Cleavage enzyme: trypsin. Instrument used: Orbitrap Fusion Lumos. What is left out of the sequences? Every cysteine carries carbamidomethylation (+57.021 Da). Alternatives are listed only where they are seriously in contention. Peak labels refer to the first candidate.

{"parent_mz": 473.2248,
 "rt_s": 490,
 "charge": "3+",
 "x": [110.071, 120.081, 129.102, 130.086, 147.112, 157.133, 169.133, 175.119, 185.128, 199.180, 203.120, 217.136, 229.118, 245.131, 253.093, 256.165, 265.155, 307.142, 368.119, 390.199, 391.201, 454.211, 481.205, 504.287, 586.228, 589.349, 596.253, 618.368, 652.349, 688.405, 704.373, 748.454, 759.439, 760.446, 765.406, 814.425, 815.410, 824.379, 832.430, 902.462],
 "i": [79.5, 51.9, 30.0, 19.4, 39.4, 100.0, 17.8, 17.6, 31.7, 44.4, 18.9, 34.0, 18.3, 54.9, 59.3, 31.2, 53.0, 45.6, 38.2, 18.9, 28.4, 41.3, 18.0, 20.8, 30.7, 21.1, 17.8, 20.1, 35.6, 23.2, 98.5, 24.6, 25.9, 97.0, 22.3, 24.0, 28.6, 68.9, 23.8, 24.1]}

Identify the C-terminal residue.
Residue: lysine (K).

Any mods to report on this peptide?
The answer is no.

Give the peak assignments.
y1 +K: 147.11
y2 +C: 307.14
y3 +F: 454.21
y6 +PCL: 824.38
y9^2 +DHD: 596.25
y1-H2O: 129.10
y1-NH3: 130.09
a2: 199.18
int. DHD: 368.12
int. IDHD: 481.21
immonium H: 110.07
immonium F: 120.08

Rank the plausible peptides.
LIDHDPCLFCK
Confidence: secure
Other possibilities: -

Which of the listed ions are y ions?
y1, y2, y3, y6 and y9.

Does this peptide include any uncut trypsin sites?
No missed sites.

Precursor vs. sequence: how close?
Theory gives m/z 473.2249; the error is then -0.3 ppm.